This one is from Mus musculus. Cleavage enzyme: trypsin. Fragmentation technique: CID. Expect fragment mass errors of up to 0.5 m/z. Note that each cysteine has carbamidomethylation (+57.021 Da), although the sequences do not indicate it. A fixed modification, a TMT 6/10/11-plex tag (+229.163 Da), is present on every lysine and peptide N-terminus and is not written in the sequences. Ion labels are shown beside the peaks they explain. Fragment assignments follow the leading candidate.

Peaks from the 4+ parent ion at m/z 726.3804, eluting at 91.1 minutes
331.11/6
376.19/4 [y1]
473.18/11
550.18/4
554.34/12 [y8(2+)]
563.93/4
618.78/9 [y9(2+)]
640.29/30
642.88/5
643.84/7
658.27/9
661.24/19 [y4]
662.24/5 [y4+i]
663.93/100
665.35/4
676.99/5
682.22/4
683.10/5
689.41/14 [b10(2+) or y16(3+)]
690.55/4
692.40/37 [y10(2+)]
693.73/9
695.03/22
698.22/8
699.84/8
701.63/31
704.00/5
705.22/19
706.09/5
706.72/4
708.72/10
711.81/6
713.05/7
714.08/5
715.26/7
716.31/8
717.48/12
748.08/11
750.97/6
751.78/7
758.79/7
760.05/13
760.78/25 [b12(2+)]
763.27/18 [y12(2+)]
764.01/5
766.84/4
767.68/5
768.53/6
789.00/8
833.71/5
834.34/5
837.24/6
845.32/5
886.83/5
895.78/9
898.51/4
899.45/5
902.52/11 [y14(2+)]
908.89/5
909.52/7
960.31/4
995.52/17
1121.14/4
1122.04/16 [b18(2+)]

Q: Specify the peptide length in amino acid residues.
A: It has 22 residues.

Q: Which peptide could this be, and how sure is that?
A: LSSSFSNFDYAAFEPHIVPSTK
Confidence: 0.99
Not ruled out: nothing close

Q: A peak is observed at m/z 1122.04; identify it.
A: Identity of m/z 1122.04: b18(2+) - the first 18 residues (LSSSFSNFDYAAFEPHIV), charge 2+.

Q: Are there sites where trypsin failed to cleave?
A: None were missed.

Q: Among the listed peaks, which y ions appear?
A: y1, y4, y8, y9, y10, y12 and y14.